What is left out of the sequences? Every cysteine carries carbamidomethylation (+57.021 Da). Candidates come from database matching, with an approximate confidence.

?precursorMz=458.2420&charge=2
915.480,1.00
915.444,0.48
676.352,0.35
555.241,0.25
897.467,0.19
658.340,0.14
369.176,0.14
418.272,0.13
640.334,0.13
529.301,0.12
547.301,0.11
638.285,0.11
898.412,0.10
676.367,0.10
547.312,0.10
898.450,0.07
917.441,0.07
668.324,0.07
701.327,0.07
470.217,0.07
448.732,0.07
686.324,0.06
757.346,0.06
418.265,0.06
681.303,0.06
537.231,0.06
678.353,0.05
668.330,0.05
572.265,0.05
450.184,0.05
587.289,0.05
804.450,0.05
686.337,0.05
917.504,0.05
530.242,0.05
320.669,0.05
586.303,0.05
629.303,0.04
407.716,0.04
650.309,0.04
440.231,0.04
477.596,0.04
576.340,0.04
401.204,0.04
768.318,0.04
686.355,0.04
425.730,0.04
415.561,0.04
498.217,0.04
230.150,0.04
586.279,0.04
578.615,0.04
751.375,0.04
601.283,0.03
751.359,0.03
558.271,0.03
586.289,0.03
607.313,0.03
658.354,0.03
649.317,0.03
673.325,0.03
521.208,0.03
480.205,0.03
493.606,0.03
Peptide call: [Gln->pyro-Glu]-QKEEGITK (0.99)
Formula: C39H66N10O15
Backbone bonds with an ion: 6 of 7
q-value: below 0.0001
Protein match: Aminomethyltransferase (gcvT, A0A3M7LE30)
Location: 273-280
Precursor neutral mass: 914.469 Da
Assignments:
230.150 → y2-18
369.176 → b3
401.204 → internal-EGIT
418.265 → y4
480.205 → b4-18
498.217 → b4
529.301 → y5-18
537.231 → b5-18
547.312 → y5
555.241 → b5
640.334 → a6
650.309 → b6-18
658.340 → y6-18
668.324 → b6
676.352 → y6
751.359 → b7-18
804.450 → y7
915.480 → parent

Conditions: The sample material stems from Chryseobacterium nematophagum. Conditions of this sample: material: culture supernatant (secreted proteins); time: overnight culture; extract: TCA precipitation. Peptides were produced with trypsin as the protease. Data were collected on timsTOF HT.